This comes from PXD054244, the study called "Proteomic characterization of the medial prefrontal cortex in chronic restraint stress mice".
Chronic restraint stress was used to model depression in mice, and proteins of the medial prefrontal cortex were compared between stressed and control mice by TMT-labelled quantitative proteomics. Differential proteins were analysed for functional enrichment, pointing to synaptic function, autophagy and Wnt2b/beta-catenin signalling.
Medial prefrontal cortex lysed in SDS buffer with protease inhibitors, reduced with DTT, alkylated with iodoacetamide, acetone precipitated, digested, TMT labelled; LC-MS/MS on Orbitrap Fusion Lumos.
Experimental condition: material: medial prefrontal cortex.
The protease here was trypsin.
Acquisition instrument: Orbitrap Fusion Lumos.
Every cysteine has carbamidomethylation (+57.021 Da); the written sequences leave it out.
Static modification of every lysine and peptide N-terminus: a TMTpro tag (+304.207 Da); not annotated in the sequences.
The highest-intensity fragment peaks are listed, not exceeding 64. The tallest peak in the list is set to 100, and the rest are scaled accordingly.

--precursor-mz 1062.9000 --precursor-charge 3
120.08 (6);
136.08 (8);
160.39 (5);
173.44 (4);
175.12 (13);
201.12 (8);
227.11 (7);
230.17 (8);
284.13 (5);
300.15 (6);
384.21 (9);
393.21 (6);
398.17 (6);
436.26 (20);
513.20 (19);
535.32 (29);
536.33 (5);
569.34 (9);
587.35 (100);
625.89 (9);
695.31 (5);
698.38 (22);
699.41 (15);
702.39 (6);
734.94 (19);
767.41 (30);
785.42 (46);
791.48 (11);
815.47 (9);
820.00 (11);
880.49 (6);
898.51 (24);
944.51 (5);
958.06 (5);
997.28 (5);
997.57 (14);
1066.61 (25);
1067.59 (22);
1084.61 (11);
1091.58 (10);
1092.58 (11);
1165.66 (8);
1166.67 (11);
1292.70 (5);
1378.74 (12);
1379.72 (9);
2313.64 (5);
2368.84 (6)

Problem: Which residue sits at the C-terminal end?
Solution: It is arginine (R).

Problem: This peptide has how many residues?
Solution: It contains 26 residues.

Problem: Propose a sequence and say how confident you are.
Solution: MVYSLVSVPEGNDISSIFELDPTTLR 0.99

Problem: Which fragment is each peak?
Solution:
mz,ion
120.08,Imm-F
136.08,Imm-Y
175.12,y_1
201.12,int SL
227.11,int PE
300.15,int PTT
398.17,int PEGN
436.26,b_1
513.20,int PEGND
535.32,b_2
569.34,y_5-H2O
587.35,y_5
698.38,b_3
702.39,y_6
767.41,b_4-H2O
785.42,b_4
815.47,y_7
880.49,b_5-H2O
898.51,b_5
944.51,y_8
997.57,b_6
1066.61,b_7-H2O
1084.61,b_7
1091.58,y_9
1092.58,y_9 M+1
1165.66,b_8-H2O
1378.74,y_12

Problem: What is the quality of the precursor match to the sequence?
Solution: m/z calculated: 1062.8903. Resulting error: +9.1 ppm.

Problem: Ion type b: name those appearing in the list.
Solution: b1, b2, b3, b4, b5, b6 and b7.

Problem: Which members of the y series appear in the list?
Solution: y1, y5, y6, y7, y8, y9 and y12.

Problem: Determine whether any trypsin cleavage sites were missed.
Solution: Missed cleavages: none.